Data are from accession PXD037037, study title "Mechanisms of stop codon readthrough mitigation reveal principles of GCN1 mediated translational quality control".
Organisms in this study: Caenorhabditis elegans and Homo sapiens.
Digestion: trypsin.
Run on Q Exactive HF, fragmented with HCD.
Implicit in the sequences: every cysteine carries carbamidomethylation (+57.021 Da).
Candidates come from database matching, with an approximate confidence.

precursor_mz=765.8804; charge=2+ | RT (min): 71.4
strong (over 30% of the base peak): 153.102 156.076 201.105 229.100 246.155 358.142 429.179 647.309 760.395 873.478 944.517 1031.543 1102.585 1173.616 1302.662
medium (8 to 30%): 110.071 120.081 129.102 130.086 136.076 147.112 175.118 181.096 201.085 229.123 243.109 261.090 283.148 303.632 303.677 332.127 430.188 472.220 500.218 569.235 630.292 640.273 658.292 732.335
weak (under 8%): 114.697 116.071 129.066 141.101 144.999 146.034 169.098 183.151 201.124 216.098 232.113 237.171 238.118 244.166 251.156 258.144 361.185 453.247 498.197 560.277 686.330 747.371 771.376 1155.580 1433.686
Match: PMEAASAILSQADAR
Confidence: 0.99
Mods: none
Chemical formula: C63H107N19O23S
Calculated mass: 1529.7508 Da
Explained intensity: 69%
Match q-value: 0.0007
Protein match: Guanine nucleotide-binding protein-like 3 (GNL3, Q9BVP2)
Position in protein: 333-347
Organism: Homo sapiens
Ions assigned:
ion	m/z
y1	175.118
y2	246.155
y3	361.185
y5	560.277
y6	647.309
y7	760.395
y8	873.478
y9	944.517
y10	1031.543
y11	1102.585
y12	1173.616
y13	1302.662
y14	1433.686
b2	229.100
b3	358.142
b4	429.179
b5	500.218
b7	658.292
b8	771.376
b6-H2O	569.235
b7-H2O	640.273
a2	201.105
a5	472.220
a7	630.292
int EA	201.085
int LS	201.124
int SQ	216.098
int ME	261.090
int MEA	332.127